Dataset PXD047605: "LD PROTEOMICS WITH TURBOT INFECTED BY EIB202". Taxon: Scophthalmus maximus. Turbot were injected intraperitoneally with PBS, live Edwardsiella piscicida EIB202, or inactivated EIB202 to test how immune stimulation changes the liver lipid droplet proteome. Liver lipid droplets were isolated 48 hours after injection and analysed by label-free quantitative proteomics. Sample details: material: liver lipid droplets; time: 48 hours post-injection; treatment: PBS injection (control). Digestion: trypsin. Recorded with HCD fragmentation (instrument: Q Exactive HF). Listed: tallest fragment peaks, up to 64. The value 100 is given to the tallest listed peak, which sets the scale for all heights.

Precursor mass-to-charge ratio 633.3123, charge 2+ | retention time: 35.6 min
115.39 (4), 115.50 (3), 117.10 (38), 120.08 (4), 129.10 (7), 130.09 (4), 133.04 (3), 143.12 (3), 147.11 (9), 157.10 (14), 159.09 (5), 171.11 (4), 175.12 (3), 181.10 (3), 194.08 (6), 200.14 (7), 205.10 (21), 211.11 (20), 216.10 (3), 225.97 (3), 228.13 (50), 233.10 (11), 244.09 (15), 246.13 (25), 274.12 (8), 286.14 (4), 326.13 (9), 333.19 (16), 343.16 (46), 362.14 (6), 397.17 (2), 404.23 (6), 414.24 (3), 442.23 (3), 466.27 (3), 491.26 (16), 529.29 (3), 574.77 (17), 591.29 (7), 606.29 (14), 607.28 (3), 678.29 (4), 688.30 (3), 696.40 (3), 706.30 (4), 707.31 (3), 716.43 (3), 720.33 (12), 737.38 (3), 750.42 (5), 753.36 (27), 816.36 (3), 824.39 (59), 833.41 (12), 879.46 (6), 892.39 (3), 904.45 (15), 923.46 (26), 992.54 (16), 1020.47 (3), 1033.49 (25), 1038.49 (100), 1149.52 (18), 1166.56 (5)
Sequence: VQDVAFDSAWK [99%]
Modifications: none; Molecular formula: C58H84N14O18; Calculated mass: 1264.6088 Da; Mass error: +1.0 ppm; Explained intensity: 63%; Bond coverage: 9 of 10; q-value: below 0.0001; Protein match: Uricase (SMAX5B_022485, A0A2U9C783); Protein positions: 197-207; Precursor neutral mass: 1264.610 Da; Order taken from the database: V1-Q2
Interpreted peaks:
immonium F 120.08
y1-H2O 129.10
y1-NH3 130.09
VA-CO internal 143.12
y1 147.11
immonium W 159.09
VA internal 171.11
a2 200.14
b2-NH3 211.11
QD-CO internal 216.10
b2 228.13
QD internal 244.09
DVA internal 286.14
b3-NH3 326.13
y2 333.19
b3 343.16
y3 404.23
b4 442.23
y4 491.26
y10-H2O^2 574.77
y5 606.29
y6 753.36
y7 824.39
y8 923.46
y9-H2O 1020.47
y9 1038.49
y10-NH3 1149.52